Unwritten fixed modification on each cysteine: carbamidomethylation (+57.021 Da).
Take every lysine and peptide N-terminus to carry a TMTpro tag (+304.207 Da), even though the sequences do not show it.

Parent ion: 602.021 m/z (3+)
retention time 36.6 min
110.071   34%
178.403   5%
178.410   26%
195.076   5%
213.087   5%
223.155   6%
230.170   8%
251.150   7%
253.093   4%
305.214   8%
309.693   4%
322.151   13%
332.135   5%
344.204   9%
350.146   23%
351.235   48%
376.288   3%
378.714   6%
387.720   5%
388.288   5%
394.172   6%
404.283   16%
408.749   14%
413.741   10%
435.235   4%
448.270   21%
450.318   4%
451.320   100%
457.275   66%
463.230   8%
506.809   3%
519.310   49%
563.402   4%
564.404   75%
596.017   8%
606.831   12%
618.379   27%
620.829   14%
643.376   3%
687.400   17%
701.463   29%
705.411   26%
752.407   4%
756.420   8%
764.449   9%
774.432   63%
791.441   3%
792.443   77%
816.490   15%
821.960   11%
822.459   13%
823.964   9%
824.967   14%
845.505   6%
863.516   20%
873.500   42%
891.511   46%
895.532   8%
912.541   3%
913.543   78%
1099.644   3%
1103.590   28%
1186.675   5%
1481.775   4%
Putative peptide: VDVSSVPDHLK (0.99)
PTMs: only the fixed ones
Chemical formula: C68[13C]14H136N16[15N]4O24
Matched intensity: 83%
Cleavages seen: 10 of 10
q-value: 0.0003
Protein's organism: Homo sapiens
Order not fixed by the main ion series: none
Labelled peaks:
- 110.071: imm H
- 213.087: int(PD)
- 223.155: int(HL-CO)
- 251.150: int(HL)
- 253.093: int(DH)
- 305.214: intact tag
- 350.146: int(PDH)
- 351.235: y3²⁺
- 376.288: a1
- 404.283: b1
- 408.749: y4²⁺
- 448.270: y5-H2O²⁺
- 451.320: y1
- 457.275: y5²⁺
- 463.230: int(PDHL)
- 506.809: y6²⁺
- 519.310: b2
- 564.404: y2
- 596.017: precursor-H2O³⁺
- 618.379: b3
- 620.829: b9²⁺
- 643.376: y9²⁺
- 687.400: b4-H2O
- 701.463: y3
- 705.411: b4
- 764.449: a5
- 774.432: b5-H2O
- 792.443: b5
- 816.490: y4
- 863.516: a6
- 873.500: b6-H2O
- 891.511: b6
- 895.532: y5-H2O
- 913.543: y5
- 1099.644: y7
- 1103.590: b8
- 1186.675: y8

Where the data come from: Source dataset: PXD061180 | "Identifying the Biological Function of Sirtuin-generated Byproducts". The biological material was derived from Homo sapiens. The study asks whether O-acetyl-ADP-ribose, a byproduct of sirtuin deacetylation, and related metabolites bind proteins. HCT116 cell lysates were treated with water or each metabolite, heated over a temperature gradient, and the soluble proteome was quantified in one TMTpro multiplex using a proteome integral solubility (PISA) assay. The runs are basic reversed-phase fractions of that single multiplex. Digested with trypsin. MS2 spectra: HCD, acquired on Orbitrap Fusion Lumos.